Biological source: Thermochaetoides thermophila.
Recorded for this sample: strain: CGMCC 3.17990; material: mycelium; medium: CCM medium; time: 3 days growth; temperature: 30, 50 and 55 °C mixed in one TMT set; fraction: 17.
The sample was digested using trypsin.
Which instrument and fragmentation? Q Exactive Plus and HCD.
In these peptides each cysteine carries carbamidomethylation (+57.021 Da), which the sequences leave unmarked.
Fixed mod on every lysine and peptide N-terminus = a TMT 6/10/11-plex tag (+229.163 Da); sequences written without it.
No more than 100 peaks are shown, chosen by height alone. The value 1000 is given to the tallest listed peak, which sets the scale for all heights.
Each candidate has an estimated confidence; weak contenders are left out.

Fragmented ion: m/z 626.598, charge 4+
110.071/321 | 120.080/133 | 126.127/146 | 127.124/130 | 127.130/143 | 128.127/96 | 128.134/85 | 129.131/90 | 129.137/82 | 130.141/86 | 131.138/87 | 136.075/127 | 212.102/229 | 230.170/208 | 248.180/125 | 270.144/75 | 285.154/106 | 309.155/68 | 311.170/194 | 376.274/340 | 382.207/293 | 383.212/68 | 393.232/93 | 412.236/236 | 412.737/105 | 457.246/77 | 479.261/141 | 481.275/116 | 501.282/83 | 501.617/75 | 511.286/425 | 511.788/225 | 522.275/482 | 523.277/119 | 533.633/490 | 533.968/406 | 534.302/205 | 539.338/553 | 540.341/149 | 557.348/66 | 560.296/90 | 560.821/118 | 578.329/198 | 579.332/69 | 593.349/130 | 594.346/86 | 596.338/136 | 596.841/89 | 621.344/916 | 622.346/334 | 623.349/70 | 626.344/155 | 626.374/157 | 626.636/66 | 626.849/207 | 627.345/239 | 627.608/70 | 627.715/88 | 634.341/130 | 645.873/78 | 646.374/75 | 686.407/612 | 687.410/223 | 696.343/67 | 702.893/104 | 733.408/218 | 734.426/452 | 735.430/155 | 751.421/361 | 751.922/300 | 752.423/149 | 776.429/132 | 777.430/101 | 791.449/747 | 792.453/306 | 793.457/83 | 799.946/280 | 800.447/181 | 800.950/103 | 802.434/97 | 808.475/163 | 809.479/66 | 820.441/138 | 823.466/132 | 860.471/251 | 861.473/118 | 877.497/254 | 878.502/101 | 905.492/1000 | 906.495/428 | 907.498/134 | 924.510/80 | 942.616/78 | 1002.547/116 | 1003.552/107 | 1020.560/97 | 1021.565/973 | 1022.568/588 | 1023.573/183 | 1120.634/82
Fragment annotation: 376.274 -> y1 +K, 539.338 -> y2 +Y, 686.407 -> y3 +F, 823.466 -> y4 +H, 412.236 -> y4++, 924.510 -> y5 +T, 1021.565 -> y6 +P, 511.286 -> y6++, 1120.634 -> y7 +V, 560.821 -> y7++, 596.338 -> y8++ +A, 645.873 -> y9++ +V, 702.893 -> y10++ +N, 751.421 -> y11++ +P, 501.282 -> y11+++, 799.946 -> y12++ +P, 533.633 -> y12+++, 393.232 -> b1 +Y, 522.275 -> b2 +E, 621.344 -> b3 +V, 734.426 -> b4 +I, 791.449 -> b5 +G, 905.492 -> b6 +N, 1002.547 -> b7 +P, 593.349 -> a3, 877.497 -> a6, 212.102 -> int NP, 285.154 -> int IGN, 309.155 -> int NPP, 311.170 -> int PNV, 382.207 -> int IGNP, 479.261 -> int PPNVA, 481.275 -> int PNVAV, 578.329 -> int PPNVAV, 110.071 -> imm. H, 120.080 -> imm. F, 136.075 -> imm. Y, 230.170 -> tag ion, 126.127 -> tag reporter, 127.124 -> tag reporter, 127.130 -> tag reporter, 128.127 -> tag reporter, 128.134 -> tag reporter, 129.131 -> tag reporter, 129.137 -> tag reporter, 130.141 -> tag reporter, 131.138 -> tag reporter, 383.212 -> int IGNP M+1, 412.737 -> y4++ M+1, 501.617 -> y11+++ M+1, 511.788 -> y6++ M+1, 523.277 -> b2 M+1, 533.968 -> y12+++ M+1, 534.302 -> y12+++ M+2, 540.341 -> y2 M+1, 579.332 -> int PPNVAV M+1, 596.841 -> y8++ M+1, 622.346 -> b3 M+1, 623.349 -> b3 M+2, 646.374 -> y9++ M+1, 687.410 -> y3 M+1, 735.430 -> b4 M+1, 751.922 -> y11++ M+1, 752.423 -> y11++ M+2, 792.453 -> b5 M+1, 793.457 -> b5 M+2, 800.447 -> y12++ M+1, 800.950 -> y12++ M+2, 878.502 -> a6 M+1, 906.495 -> b6 M+1, 907.498 -> b6 M+2, 1003.552 -> b7 M+1, 1022.568 -> y6 M+1, 1023.573 -> y6 M+2
Match: YEVIGNPPNVAVPTHFYK
Assignment confidence: very high
Mods: only the fixed ones | Formula: C113[13C]8H181N25[15N]2O30 | Bonds covered: 17 of 17 | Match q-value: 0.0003 | From protein: Endonuclease (CTHT_0069470, G0SHB9) | Protein positions: 248-265 | Protein's organism: Chaetomium thermophilum | Residues the ladder does not order: none